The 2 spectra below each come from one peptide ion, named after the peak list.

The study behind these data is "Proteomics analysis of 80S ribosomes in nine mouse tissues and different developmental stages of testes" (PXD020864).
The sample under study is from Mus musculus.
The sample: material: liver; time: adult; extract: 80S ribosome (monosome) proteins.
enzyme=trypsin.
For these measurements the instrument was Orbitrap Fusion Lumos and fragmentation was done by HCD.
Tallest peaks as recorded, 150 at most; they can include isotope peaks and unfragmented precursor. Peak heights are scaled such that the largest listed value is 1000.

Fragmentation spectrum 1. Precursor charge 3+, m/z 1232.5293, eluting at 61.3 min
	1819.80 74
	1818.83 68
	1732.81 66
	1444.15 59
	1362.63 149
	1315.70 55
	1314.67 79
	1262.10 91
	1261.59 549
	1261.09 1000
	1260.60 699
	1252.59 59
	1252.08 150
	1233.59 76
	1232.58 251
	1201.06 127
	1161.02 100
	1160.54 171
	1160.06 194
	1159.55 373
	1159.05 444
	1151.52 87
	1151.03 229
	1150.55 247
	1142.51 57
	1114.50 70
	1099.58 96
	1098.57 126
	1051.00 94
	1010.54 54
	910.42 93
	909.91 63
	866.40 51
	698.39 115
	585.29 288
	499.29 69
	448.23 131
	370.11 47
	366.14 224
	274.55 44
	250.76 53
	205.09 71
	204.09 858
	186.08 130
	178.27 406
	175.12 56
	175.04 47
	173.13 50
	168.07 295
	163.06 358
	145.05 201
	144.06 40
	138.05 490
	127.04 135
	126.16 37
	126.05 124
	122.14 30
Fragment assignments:
138.05	HexNAc fragment oxonium
144.06	HexNAc fragment oxonium
168.07	HexNAc-2H2O oxonium
173.13	a2
175.12	y1
186.08	HexNAc-H2O oxonium
204.09	HexNAc oxonium
205.09	HexNAc oxonium isotope
366.14	HexHexNAc oxonium
448.23	y3
499.29	b5
585.29	y4
698.39	y5
866.40	y15++
909.91	y16++
910.42	y16++ isotope
1098.57	y9
1159.05	Y0++
1159.55	Y0++ isotope
1160.06	Y0++ 2nd isotope
1260.60	Y1++
1261.09	Y1++ isotope
1261.59	Y1++ 2nd isotope
1262.10	Y1++ 3rd isotope
1314.67	y11
1732.81	b17
1818.83	y16
Interpretation: TVAN[+1378.4757]LSGC[+57.0215]EATDSEALIHC[+57.0215]LR, 0.90
Intensity explained: 65%; Residues whose order the peaks leave open: T1-L5, G7-A10, T11-D12, S13-L16, C19-L20

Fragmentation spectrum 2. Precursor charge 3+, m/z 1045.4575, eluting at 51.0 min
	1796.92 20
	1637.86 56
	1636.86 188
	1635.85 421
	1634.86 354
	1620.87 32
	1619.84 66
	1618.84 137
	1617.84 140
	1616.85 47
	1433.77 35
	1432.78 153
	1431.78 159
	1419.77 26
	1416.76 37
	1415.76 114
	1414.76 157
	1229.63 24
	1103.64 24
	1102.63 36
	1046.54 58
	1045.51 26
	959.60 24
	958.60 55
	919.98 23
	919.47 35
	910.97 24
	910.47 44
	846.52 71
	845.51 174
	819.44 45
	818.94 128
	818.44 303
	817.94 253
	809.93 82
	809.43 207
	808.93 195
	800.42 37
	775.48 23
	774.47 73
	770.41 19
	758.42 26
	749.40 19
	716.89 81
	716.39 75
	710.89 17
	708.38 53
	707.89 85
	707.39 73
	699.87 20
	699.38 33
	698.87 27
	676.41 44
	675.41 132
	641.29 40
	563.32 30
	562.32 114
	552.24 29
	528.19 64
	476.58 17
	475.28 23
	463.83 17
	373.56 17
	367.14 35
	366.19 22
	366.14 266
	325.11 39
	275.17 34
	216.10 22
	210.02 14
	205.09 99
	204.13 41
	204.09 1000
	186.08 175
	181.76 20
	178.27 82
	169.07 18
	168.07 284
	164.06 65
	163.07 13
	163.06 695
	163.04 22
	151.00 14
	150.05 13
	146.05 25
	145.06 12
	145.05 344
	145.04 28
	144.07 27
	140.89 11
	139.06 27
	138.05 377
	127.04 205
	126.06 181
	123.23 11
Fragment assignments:
138.05	HexNAc fragment oxonium
139.06	HexNAc fragment oxonium isotope
144.07	HexNAc fragment oxonium
145.06	int GS
168.07	HexNAc-2H2O oxonium
169.07	HexNAc-2H2O oxonium isotope
186.08	HexNAc-H2O oxonium
204.09	HexNAc oxonium
204.13	y2
205.09	HexNAc oxonium isotope
216.10	b2
275.17	y3
366.14	HexHexNAc oxonium
367.14	HexHexNAc oxonium isotope
475.28	y5
528.19	Hex2HexNAc oxonium
562.32	y6
563.32	y6 isotope
641.29	b7-NH3
675.41	y7
676.41	y7 isotope
716.39	Y0++
716.89	Y0++ isotope
774.47	y8
817.94	Y1++
818.44	Y1++ isotope
818.94	Y1++ 2nd isotope
819.44	Y1++ 3rd isotope
845.51	y9
846.52	y9 isotope
919.47	Y2++
919.98	Y2++ isotope
958.60	y10
959.60	y10 isotope
1102.63	y12
1103.64	y12 isotope
1431.78	Y0
1432.78	Y0 isotope
1433.77	Y0 2nd isotope
1634.86	Y1
1635.85	Y1 isotope
1636.86	Y1 2nd isotope
1637.86	Y1 3rd isotope
Interpretation: QSN[+1702.5813]GSIAVISSLAGK, 0.90
Intensity explained: 60%; Residues whose order the peaks leave open: Q1-S2, G4-S5, S11-L12, G14-K15